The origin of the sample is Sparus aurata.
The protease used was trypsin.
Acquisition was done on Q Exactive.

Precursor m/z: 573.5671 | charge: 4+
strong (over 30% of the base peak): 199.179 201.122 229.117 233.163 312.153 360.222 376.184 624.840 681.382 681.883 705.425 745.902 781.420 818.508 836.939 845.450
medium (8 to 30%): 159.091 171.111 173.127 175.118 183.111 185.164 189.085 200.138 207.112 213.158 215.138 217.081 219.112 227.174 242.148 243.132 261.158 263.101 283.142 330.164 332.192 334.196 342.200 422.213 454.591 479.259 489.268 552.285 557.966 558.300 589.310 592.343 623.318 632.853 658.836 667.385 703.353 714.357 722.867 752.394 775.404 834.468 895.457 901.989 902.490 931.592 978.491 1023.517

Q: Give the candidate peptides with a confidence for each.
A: LFDLLQAELAARPADAHVNVK
Probability: 99%

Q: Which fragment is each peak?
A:
m/z 233.163: a2+
m/z 261.158: b2+
m/z 334.196: y6++
m/z 342.200: DLL internal
m/z 360.222: y3+
m/z 376.184: b3+
m/z 422.213: AHVN internal
m/z 454.591: y13+++
m/z 489.268: b4+
m/z 624.840: y12++
m/z 667.385: y6+
m/z 681.382: y13++
m/z 681.883: y13++ 13C
m/z 745.902: y14++
m/z 781.420: y15++
m/z 836.939: y16-NH3++
m/z 845.450: y16++
m/z 901.989: y17++
m/z 902.490: y17++ 13C

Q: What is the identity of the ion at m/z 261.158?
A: The signal at m/z 261.158 corresponds to b2+, namely the first 2 residues (LF), charge 1+.

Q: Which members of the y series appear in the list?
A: y3, y6, y12, y13, y14, y15, y16 and y17.

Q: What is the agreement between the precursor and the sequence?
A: The expected m/z is 573.5681, making the error -1.8 ppm.